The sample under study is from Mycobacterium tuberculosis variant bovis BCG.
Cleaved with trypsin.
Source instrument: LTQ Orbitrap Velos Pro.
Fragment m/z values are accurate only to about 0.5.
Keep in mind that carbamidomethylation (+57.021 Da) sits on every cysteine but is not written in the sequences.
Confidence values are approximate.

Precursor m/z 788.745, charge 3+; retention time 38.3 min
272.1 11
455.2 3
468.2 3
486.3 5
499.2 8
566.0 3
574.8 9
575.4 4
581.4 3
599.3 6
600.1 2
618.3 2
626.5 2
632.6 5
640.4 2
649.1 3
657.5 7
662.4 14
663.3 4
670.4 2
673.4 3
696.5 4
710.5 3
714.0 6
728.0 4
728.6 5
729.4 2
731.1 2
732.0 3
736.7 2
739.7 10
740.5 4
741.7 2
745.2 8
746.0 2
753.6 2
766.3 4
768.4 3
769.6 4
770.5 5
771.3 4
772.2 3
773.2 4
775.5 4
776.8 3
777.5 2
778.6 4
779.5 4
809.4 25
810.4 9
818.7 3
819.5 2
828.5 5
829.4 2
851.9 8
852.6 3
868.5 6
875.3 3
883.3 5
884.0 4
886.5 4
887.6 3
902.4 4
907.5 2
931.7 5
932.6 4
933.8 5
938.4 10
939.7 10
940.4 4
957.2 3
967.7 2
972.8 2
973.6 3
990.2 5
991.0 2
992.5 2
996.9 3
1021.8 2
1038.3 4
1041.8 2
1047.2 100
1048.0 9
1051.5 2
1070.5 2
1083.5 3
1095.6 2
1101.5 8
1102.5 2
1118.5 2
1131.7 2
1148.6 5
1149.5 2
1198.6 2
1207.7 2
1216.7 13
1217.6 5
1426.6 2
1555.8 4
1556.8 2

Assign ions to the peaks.
272.1,y2
486.3,b5
499.2,y4
574.8,y9^2
581.4,b6-H2O
599.3,b6
662.4,y5
663.3,y5 13C
696.5,y11^2
714.0,b14^2
739.7,y12^2
775.5,y13^2
809.4,y6
810.4,y6 13C
851.9,b16^2
868.5,b9-H2O
883.3,y15^2
886.5,b9
938.4,y7
939.7,y16^2
1047.2,b19^2
1051.5,y8
1083.5,b11-H2O
1101.5,b11
1102.5,b11 13C
1148.6,y9
1149.5,y9 13C
1216.7,b12
1217.6,b12 13C
1426.6,b14
1555.8,b15
1556.8,b15 13C

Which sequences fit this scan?
TGTLIIESASQDPLEFYNIPR
Estimated probability: 99%
Runners-up: none in contention

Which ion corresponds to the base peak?
m/z: 1047.2 | Ion: b19^2 | Description: the first 19 residues (TGTLIIESASQDPLEFYNI), charge 2+

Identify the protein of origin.
Bacterial membrane flanked domain protein (A4S10_03425, A0A045GTV0), residues 129 to 149 (other genes whose proteins hold it: 1).

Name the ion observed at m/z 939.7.
Peak at m/z 939.7, assigned y16^2: the last 16 residues (IESASQDPLEFYNIPR), charge 2+.

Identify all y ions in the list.
y2, y4, y5, y6, y7, y8, y9, y11, y12, y13, y15 and y16.